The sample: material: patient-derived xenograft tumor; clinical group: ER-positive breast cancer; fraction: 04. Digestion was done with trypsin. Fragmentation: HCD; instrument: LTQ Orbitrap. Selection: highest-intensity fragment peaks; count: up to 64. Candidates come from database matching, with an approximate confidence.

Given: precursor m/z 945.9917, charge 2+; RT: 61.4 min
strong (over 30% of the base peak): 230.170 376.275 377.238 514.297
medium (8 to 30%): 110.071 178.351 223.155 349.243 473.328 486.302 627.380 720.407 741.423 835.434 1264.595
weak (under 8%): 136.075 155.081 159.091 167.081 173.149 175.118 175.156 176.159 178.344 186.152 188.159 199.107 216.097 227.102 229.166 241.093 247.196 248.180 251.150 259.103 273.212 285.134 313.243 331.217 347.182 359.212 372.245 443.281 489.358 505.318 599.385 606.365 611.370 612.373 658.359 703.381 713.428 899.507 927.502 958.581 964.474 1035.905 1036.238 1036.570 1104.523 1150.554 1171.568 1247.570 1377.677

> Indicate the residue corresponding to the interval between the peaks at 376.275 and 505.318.
The peaks are 129.043 apart, matching glutamate (E) with residue mass 129.043.

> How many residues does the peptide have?
11 residues.

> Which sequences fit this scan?
[TMT6plex]-FHINWEDNTEK[TMT6plex]
Confidence: 99%

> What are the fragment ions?
immonium H at 110.071 | immonium W at 159.091 | internal-NT at 216.097 | internal-HI-CO at 223.155 | tag ion at 230.170 | internal-HI at 251.150 | a1 at 349.243 | y1 at 376.275 | b1 at 377.238 | a2 at 486.302 | y2 at 505.318 | b2 at 514.297 | a3 at 599.385 | y3 at 606.365 | b3 at 627.380 | y4-NH3 at 703.381 | a4 at 713.428 | y4 at 720.407 | b4 at 741.423 | y5 at 835.434 | a5 at 899.507 | b5 at 927.502 | y6 at 964.474 | y7 at 1150.554 | b7 at 1171.568 | y8-NH3 at 1247.570 | y8 at 1264.595 | y9 at 1377.677

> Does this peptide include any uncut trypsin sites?
No site was missed.

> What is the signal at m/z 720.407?
m/z 720.407 represents y4, namely the last 4 residues (NTEK), charge 1+.

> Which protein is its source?
Histone chaperone ASF1A (ASF1A, Q9Y294, Homo sapiens), residues 149 to 159; it is shared, with other genes numbering 1.

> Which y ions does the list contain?
y1, y2, y3, y4, y5, y6, y7, y8 and y9.